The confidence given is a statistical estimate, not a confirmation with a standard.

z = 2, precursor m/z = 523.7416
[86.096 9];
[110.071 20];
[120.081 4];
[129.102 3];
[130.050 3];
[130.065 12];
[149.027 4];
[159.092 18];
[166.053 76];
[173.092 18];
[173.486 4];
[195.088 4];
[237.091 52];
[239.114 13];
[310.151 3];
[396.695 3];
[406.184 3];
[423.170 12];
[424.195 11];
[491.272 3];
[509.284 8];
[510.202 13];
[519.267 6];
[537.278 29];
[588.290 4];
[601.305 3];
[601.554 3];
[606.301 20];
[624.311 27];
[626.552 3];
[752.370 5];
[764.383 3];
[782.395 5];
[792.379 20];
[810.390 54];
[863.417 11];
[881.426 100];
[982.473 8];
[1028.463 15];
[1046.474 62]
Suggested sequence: HTANISWAM[+15.9949]
Reliability: very strong
PTMs: oxidation on M9 | Formula: C45H67N13O14S | Monoisotopic mass: 1045.4651 Da | Precursor mass error: +3.4 ppm | Bond coverage: 7 of 8 | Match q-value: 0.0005 | Species: Homo sapiens | Neutral mass: 1045.469 Da | Residues whose order the peaks leave open: H1-T2
Labelled peaks: 881.426 is b8, 166.053 is y1, 1046.474 is p, 810.390 is b7, 237.091 is y2, 537.278 is b5, 624.311 is b6, 606.301 is b6-H2O, 792.379 is b7-H2O, 110.071 is Imm-H, 159.092 is Imm-W, 173.092 is y2-CH4SO, 239.114 is b2, 510.202 is y4, 423.170 is y3, 863.417 is b8-H2O, 424.195 is b4, 86.096 is Imm-L/I, 509.284 is a5, 519.267 is b5-H2O, 782.395 is a7, 396.695 is b7-H2O++, 310.151 is b3, 406.184 is b4-H2O

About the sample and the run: The analysed material came from Homo sapiens. Conditions of this sample: run type: fraction series; strain: SK-N-MC expressing HLA-A*02:01; material: cells; health: Ewing sarcoma; treatment: untreated; extract: HLA class I peptides (bb7.2 immunoprecipitation); fraction: 2. Was there a digestion step? No, the peptides were measured without protease treatment. Spectra from Orbitrap Fusion.